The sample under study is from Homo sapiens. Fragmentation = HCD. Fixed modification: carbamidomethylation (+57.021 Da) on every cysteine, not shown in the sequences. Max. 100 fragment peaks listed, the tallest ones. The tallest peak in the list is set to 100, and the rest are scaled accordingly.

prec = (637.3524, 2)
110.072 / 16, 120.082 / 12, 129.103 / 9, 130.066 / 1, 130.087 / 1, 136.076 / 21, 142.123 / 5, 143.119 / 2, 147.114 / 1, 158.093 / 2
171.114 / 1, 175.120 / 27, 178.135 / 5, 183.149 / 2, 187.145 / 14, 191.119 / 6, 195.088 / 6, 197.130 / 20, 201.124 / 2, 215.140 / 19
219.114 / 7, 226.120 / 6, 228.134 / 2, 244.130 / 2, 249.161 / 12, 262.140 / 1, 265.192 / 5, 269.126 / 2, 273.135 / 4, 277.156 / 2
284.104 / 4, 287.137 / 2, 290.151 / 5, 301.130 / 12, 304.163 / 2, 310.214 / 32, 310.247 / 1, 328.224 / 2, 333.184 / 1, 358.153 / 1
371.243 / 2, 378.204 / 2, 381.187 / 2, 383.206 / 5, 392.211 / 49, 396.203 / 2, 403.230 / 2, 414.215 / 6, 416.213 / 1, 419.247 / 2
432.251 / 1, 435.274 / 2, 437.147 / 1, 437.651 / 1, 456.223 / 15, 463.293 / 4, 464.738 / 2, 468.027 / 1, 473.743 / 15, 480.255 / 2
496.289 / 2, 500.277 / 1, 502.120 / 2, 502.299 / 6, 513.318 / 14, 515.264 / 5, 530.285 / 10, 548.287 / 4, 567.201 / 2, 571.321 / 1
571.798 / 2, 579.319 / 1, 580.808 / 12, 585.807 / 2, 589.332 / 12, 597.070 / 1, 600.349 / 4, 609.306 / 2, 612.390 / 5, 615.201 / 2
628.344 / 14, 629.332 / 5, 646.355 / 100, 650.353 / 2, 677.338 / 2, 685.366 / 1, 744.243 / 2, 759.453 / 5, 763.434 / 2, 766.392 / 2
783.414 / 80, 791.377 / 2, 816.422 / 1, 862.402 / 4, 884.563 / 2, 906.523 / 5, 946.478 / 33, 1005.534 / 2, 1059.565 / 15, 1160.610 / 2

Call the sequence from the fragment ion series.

The precursor at m/z 637.3524 with charge 2+ has a neutral mass of 1272.690 Da.

y ladder, starting at 19.018 for water plus a proton, read from the C-terminus:
y1 175.120: +156.102 = R
y2 304.163: +129.043 = E
y3 403.230: +99.067 = V
y4 502.299: +99.069 = V
y5 589.332: +87.033 = S
y6 646.355: +57.023 = G
y7 783.414: +137.059 = H
y8 946.478: +163.064 = Y
y9 1059.565: +113.087 = L/I
y10 1160.610: +101.045 = T
Remaining mass between the last y ion and MH+: 113.09 = L/I

b ladder as read from the N-terminus, with a proton (1.007) as the base:
b2 215.140: +214.133 = a gap that could be L/I + T
b3 328.224: +113.084 = L/I
b5 628.344: +300.120 = a gap that could be H + Y, or N + W
b6 685.366: +57.022 = G

The peptide in the match is ITLYHGSVVER, at 1272.683 Da by calculation. Note that the steps do not separate L from I.

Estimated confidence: 0.99
Annotated peaks:
y1 +R: 175.120
y2 +E: 304.163
y3 +V: 403.230
y4 +V: 502.299
y5 +S: 589.332
y6 +G: 646.355
y7 +H: 783.414
y7 2+: 392.211
y8 +Y: 946.478
y8 2+: 473.743
y9 +L: 1059.565
y9 2+: 530.285
y10 +T: 1160.610
y10 2+: 580.808
b2 +IT: 215.140
b3 +L: 328.224
b5 +YH: 628.344
b6 +G: 685.366
y1-NH3: 158.093
y2-NH3: 287.137
y5-H2O: 571.321
y6-NH3: 629.332
y7-NH3: 766.392
y7-H2O 2+: 383.206
y8-H2O 2+: 464.738
y10-H2O 2+: 571.798
b2-H2O: 197.130
b3-H2O: 310.214
a2: 187.145
a5: 600.349
HG internal: 195.088
GSV-H2O internal: 226.120
GSV internal: 244.130
LY-CO internal: 249.161
YH-CO internal: 273.135
LY internal: 277.156
YH internal: 301.130
YHG internal: 358.153
TLY internal: 378.204
HGSV internal: 381.187
LYH internal: 414.215
TLYH internal: 515.264
immonium H: 110.072
immonium Y: 136.076